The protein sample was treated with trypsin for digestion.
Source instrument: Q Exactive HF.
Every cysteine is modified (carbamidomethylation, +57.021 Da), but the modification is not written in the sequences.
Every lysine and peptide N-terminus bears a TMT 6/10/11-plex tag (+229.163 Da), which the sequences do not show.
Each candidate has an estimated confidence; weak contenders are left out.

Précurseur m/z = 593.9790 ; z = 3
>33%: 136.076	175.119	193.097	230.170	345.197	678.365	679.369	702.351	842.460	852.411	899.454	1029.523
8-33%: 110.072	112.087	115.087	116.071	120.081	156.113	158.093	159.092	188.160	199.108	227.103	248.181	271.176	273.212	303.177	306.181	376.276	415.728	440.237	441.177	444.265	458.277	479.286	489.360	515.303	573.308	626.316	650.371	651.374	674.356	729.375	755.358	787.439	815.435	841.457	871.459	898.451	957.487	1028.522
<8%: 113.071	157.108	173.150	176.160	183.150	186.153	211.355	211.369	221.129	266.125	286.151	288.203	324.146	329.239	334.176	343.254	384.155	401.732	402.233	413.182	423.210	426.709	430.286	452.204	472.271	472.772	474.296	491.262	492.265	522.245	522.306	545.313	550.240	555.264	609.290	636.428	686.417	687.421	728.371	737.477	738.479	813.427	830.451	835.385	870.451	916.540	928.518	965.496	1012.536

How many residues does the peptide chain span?
Its length is 12 residues.

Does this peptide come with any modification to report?
The answer is no.

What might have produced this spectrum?
VDEEILPEWHQR (0.99)

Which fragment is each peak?
175.119 y1 | 303.177 y2 | 440.237 y3 | 626.316 y4 | 755.358 y5 | 852.411 y6 | 426.709 y6++ | 965.496 y7 | 329.239 b1 | 444.265 b2 | 573.308 b3 | 702.351 b4 | 815.435 b5 | 928.518 b6 | 157.108 y1-H2O | 158.093 y1-NH3 | 286.151 y2-NH3 | 423.210 y3-NH3 | 609.290 y4-NH3 | 835.385 y6-NH3 | 545.313 a3 | 674.356 a4 | 787.439 a5 | 413.182 internal PEW | 452.204 internal WHQ | 550.240 internal PEWH | 110.072 Imm-H | 112.087 Imm-R-NH3 | 159.092 Imm-W | 230.170 whole tag

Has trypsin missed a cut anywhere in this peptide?
There are none.

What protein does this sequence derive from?
Glycosyltransferase (Synpcc7942_0050, Q31S87), residues 290 to 301.

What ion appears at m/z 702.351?
Identity of m/z 702.351: b4 - the first 4 residues (VDEE), charge 1+.